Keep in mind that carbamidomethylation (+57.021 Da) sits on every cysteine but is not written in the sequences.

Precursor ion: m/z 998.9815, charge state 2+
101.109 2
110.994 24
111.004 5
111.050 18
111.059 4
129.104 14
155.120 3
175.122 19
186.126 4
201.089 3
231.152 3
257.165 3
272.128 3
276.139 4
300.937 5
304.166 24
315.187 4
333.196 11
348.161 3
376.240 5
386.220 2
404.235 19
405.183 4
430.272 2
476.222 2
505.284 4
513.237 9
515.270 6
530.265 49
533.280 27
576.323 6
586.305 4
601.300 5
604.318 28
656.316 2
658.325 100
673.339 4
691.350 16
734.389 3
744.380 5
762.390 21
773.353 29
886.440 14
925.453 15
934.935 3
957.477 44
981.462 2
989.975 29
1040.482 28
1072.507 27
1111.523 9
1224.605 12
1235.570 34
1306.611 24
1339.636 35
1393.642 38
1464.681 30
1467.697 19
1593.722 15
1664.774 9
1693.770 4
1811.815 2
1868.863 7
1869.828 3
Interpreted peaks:
| m/z | ion |
|---|---|
| 175.122 | y1 |
| 304.166 | y2 |
| 530.265 | y4 |
| 601.300 | y5 |
| 658.325 | y6 |
| 773.353 | y7 |
| 886.440 | y8 |
| 957.477 | y9 |
| 1072.507 | y10 |
| 1235.570 | y11 |
| 1306.611 | y12 |
| 1393.642 | y13 |
| 1464.681 | y14 |
| 1593.722 | y15 |
| 1664.774 | y16 |
| 1868.863 | y18 |
| 934.935 | y18++ |
| 186.126 | b2 |
| 333.196 | b3 |
| 404.235 | b4 |
| 533.280 | b5 |
| 604.318 | b6 |
| 691.350 | b7 |
| 762.390 | b8 |
| 925.453 | b9 |
| 1040.482 | b10 |
| 1111.523 | b11 |
| 1224.605 | b12 |
| 1339.636 | b13 |
| 1467.697 | b15 |
| 513.237 | y4-NH3 |
| 315.187 | b3-H2O |
| 386.220 | b4-H2O |
| 515.270 | b5-H2O |
| 586.305 | b6-H2O |
| 673.339 | b7-H2O |
| 744.380 | b8-H2O |
| 101.109 | a1 |
| 376.240 | a4 |
| 505.284 | a5 |
| 576.323 | a6 |
| 734.389 | a8 |
| 989.975 | precursor-H2O++ |
| 201.089 | internal AE |
| 272.128 | internal AEA |
| 276.139 | internal GFA |
| 348.161 | internal FAE |
| 405.183 | internal GFAE |
Candidate sequences:
1) KGFAEASAYDAIDGAPEER - confident
Theoretical neutral mass: 1995.9174 Da | Bonds covered: 17 of 18 | Stretches of unproven order: P16-E17

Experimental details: The sample: material: bacterial cells; medium: meat simulation medium; time: exponential growth phase. Cleaved with trypsin. Recorded with HCD fragmentation (instrument: Q Exactive HF-X).